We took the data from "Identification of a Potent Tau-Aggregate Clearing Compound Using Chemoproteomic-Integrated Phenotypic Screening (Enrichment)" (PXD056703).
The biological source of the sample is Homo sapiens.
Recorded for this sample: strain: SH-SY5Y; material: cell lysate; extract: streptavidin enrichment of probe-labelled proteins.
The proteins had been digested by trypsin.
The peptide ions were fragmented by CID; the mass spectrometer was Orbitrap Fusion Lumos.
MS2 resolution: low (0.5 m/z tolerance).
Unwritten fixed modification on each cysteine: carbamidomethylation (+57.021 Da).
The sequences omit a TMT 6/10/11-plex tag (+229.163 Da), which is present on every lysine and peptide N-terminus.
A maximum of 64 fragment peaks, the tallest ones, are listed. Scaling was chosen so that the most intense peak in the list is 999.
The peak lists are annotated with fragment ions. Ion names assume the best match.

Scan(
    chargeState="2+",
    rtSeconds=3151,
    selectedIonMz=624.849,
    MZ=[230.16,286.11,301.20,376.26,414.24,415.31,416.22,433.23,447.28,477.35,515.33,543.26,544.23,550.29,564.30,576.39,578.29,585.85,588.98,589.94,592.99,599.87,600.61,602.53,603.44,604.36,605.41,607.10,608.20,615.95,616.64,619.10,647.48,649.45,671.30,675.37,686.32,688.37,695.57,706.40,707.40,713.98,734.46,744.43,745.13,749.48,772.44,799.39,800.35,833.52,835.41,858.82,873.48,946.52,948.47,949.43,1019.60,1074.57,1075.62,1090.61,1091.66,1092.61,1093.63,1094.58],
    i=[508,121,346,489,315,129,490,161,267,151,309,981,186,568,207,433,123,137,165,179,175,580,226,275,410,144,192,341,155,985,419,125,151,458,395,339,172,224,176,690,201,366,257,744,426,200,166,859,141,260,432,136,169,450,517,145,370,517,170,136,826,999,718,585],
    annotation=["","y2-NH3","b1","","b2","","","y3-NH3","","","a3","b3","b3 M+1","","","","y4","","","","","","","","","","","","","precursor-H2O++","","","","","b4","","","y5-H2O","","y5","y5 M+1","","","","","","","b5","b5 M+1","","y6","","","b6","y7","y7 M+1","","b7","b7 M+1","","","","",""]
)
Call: ALEQQFQR (99%)
Modifications: only the fixed ones
Molecular formula: C52[13C]4H90N15[15N]O16
Theoretical neutral mass: 1247.6825 Da
Intensity explained: 36%
Organism: Homo sapiens
Neutral mass: 1247.683 Da